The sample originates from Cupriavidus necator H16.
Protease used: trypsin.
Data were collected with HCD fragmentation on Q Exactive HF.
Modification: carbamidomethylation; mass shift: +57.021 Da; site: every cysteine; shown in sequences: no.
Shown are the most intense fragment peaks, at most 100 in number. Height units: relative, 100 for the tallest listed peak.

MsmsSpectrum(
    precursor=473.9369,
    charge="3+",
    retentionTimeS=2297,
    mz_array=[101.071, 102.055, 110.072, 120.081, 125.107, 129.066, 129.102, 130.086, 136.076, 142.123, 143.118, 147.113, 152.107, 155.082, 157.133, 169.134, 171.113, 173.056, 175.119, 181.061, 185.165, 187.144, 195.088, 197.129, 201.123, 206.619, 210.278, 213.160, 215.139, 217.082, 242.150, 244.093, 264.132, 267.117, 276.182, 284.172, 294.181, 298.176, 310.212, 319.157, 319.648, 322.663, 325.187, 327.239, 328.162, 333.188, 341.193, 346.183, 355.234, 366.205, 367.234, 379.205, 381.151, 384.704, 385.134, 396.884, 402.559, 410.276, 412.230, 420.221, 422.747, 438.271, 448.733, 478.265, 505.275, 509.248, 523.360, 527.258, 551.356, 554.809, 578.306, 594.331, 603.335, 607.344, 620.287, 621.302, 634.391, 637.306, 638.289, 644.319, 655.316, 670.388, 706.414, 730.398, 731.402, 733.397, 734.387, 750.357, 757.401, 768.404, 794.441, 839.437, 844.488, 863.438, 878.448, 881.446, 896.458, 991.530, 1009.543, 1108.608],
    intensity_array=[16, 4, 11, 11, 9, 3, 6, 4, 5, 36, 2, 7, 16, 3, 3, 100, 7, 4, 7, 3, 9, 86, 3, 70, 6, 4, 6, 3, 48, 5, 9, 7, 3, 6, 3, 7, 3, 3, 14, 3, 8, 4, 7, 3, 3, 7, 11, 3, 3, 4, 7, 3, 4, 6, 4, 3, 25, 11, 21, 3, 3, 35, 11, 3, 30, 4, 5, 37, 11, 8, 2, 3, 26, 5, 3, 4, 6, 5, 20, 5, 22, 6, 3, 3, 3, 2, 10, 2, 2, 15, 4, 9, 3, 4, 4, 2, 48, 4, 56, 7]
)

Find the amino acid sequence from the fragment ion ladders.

Neutral mass 1418.789 Da (precursor m/z 473.9369, 3+).

y fragments, read from the C-terminus, starting with one water and one proton (19.018):
y1 147.113: +128.095 = K
y2 284.172: +137.059 = H
y3 341.193: +57.021 = G
y4 412.230: +71.037 = A
y5 527.258: +115.028 = D
y6 655.316: +128.058 = Q
y7 768.404: +113.088 = L/I
y8 839.437: +71.033 = A
y9 896.458: +57.021 = G
y10 1009.543: +113.085 = L/I
y11 1108.608: +99.065 = V
What remains between the final y ion and the whole peptide (MH+)? 311.19 = a gap, left open

Combined: <gap 311.19>VLGALQDAGHK. These steps give only the mass of each gap. Any L could be I.

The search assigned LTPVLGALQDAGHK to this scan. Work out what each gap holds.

311.19 = LTP (calculated 311.185)
The peptide's calculated mass is 1418.788 Da.

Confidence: 99%
Ion assignments: 101.071: Q immonium, 110.072: H immonium, 129.066: int GA, 129.102: y(1)-H2O, 130.086: y(1)-NH3, 143.118: int LG-CO, 147.113: y(1), 171.113: int LG, 185.165: int VL-CO, 187.144: a(2), 195.088: int GH, 197.129: b(2)-H2O, 206.619: y(4)(2+), 213.160: int VL, 215.139: b(2), 242.150: int LQ, 244.093: int QD, 264.132: y(5)(2+), 284.172: y(2), 294.181: b(3)-H2O, 298.176: int TPV, 310.212: int PVL, 319.157: y(6)-H2O(2+), 319.648: y(6)-NH3(2+), 328.162: y(6)(2+), 341.193: y(3), 355.234: int LGAL, 367.234: int PVLG, 381.151: int DAGH, 384.704: y(7)(2+), 402.559: y(12)(3+), 412.230: y(4), 420.221: y(8)(2+), 438.271: int PVLGA, 448.733: y(9)(2+), 505.275: y(10)(2+), 509.248: y(5)-H2O, 527.258: y(5), 551.356: int PVLGAL, 554.809: y(11)(2+), 594.331: y(12)-H2O(2+), 603.335: y(12)(2+), 634.391: b(7)-H2O, 637.306: y(6)-H2O, 638.289: y(6)-NH3, 655.316: y(6), 768.404: y(7), 839.437: y(8), 878.448: y(9)-H2O, 896.458: y(9), 1009.543: y(10), 1108.608: y(11)